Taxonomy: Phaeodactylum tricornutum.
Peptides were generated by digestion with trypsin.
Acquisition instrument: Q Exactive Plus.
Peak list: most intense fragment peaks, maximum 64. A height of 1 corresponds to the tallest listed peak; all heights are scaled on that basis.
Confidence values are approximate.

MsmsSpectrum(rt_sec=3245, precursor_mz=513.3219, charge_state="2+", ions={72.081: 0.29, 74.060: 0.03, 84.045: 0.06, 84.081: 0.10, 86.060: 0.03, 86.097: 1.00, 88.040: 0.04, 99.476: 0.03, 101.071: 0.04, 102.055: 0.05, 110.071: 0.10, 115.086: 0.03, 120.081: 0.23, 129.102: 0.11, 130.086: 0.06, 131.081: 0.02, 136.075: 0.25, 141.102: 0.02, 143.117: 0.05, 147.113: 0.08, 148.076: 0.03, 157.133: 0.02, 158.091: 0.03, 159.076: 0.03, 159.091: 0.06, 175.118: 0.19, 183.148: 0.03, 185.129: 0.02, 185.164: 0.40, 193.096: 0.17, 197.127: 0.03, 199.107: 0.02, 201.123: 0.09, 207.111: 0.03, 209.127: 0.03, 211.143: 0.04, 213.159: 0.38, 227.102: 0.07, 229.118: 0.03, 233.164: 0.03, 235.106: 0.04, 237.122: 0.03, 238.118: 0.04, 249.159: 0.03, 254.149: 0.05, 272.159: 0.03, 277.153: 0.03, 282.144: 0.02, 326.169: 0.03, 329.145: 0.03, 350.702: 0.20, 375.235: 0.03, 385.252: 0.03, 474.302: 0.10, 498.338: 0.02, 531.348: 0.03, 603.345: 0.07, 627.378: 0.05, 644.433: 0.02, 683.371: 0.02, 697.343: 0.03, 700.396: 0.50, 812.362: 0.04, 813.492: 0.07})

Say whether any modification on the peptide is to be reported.
No.

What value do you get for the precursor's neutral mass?
(m/z − 1.00728) × 2 = 1024.629 Da.

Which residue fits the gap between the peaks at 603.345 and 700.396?
They sit 97.051 apart, and that matches proline (P) (residue mass 97.053).

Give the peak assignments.
175.118 → y1
375.235 → y3
474.302 → y4
603.345 → y5
700.396 → y6
350.702 → y6²⁺
213.159 → b2
158.091 → y1-NH3
683.371 → y6-NH3
185.164 → a2
183.148 → int. IP-CO
199.107 → int. PE-CO
201.123 → int. SL
211.143 → int. IP
227.102 → int. PE
229.118 → int. EV
326.169 → int. PEV
72.081 → imm V
84.045 → imm E-H2O
86.097 → imm L/I
102.055 → imm E

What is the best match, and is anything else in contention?
LVIPEVSLR
Estimated probability: 99%